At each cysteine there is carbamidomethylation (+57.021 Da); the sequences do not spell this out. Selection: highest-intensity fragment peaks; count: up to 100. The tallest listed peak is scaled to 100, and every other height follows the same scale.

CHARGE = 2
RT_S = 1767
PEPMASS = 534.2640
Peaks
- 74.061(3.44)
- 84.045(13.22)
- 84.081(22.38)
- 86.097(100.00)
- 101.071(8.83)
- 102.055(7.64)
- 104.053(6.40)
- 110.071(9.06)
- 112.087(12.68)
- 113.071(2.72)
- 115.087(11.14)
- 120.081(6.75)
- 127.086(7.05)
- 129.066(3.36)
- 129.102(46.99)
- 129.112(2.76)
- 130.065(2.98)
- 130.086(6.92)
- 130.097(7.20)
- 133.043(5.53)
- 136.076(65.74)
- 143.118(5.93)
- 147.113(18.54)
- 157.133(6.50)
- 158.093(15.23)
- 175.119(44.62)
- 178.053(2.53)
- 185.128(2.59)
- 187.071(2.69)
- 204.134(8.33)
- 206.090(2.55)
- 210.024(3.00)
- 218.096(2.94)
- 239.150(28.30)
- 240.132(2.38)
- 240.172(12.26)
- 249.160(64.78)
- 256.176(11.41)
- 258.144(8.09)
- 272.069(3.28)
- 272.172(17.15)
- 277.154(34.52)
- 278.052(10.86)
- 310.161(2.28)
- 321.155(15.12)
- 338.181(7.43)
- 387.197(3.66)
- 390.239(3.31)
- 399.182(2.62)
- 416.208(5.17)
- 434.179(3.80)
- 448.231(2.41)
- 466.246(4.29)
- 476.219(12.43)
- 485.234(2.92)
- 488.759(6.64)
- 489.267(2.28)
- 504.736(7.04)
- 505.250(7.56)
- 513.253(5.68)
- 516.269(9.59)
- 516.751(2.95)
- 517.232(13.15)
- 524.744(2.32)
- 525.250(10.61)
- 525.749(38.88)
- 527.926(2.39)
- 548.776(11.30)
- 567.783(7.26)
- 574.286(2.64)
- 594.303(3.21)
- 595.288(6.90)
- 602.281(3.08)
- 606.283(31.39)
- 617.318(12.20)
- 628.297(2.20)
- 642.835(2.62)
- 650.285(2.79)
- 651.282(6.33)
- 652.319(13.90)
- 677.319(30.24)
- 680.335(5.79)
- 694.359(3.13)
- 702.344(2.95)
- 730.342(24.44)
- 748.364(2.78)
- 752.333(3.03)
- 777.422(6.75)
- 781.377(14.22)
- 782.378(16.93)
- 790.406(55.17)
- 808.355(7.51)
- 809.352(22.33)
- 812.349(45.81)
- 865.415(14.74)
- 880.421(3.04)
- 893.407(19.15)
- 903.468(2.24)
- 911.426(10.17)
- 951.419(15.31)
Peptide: VRCWQYR (confidence 98%)
Modifications: only the fixed ones
Explained intensity: 36%
Cleavages seen: 5 of 6
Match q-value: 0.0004
Protein match: Large ribosomal subunit protein eL15 (RPL15, P61313)
Species: Homo sapiens
Fragment matches: 136.076 [Imm-Y] | 812.349 [y5] | 175.119 [y1] | 525.749 [prec-NH3(2+)] | 239.150 [b2-NH3] | 730.342 [b5] | 893.407 [b6] | 951.419 [y6-NH3] | 158.093 [y1-NH3] | 321.155 [y2-NH3] | 865.415 [a6] | 652.319 [y4] | 84.045 [Imm-Q-NH3] | 112.087 [Imm-R-NH3] | 476.219 [y6-NH3(2+)] | 256.176 [b2] | 525.250 [prec-H2O(2+)] | 101.071 [Imm-Q] | 338.181 [y2] | 133.043 [Imm-C(cam)] | 416.208 [b3] | 466.246 [y3] | 602.281 [b4] | 702.344 [a5] | 129.112 [Imm-R] | 399.182 [b3-NH3] | 448.231 [y3-H2O]

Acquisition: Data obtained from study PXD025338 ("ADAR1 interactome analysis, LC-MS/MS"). Sample origin: Homo sapiens. Conditions of this sample: strain: HEK-293T; material: cells. Enzyme used for proteolysis: trypsin. Fragment spectra were generated by HCD and measured on Q Exactive.